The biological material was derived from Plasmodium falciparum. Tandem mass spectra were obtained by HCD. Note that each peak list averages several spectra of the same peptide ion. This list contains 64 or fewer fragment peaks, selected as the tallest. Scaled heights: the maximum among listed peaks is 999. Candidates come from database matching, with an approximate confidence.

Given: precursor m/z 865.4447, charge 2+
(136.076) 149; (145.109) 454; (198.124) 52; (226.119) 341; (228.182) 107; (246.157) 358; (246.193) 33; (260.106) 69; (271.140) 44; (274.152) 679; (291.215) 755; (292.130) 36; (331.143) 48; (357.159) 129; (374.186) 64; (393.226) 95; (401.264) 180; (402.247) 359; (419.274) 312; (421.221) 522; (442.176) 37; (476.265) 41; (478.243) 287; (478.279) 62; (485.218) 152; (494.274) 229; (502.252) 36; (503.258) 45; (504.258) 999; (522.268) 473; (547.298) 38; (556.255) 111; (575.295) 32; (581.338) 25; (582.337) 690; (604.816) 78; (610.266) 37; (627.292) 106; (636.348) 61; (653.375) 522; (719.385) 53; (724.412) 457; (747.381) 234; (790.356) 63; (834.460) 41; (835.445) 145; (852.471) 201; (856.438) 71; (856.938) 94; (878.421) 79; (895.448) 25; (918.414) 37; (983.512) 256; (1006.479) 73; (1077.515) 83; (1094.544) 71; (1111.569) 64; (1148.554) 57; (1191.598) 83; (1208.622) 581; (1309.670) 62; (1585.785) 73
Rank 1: [+144.1021]-EFTPQMQAAYQK[+144.1021] (confidence 99%)
Modifications: an iTRAQ 4-plex tag on the N-terminus and an iTRAQ 4-plex tag on K12
Molecular formula: C72[13C]6H120N18[15N]2O22S
Bonds covered: 11 of 11
Order not shown by the fragments: none
Annotation:
mz,ion
291.215,y1
419.274,y2
582.337,y3
653.375,y4
724.412,y5
852.471,y6
983.512,y7
1111.569,y8
1208.622,y9
604.816,y9++
1309.670,y10
274.152,b1
421.221,b2
522.268,b3
747.381,b5
878.421,b6
1006.479,b7
1077.515,b8
1148.554,b9
401.264,y2-H2O
402.247,y2-NH3
636.348,y4-NH3
835.445,y6-NH3
1094.544,y8-NH3
1191.598,y9-NH3
504.258,b3-H2O
246.157,a1
393.226,a2
494.274,a3
719.385,a5
856.438,precursor-H2O++
856.938,precursor-NH3++
198.124,internal-PQ-CO
226.119,internal-PQ
260.106,internal-QM
271.140,internal-QAA
292.130,internal-YQ
331.143,internal-MQA
357.159,internal-PQM
485.218,internal-PQMQ
556.255,internal-PQMQA
627.292,internal-PQMQAA
136.076,Imm-Y
145.109,whole tag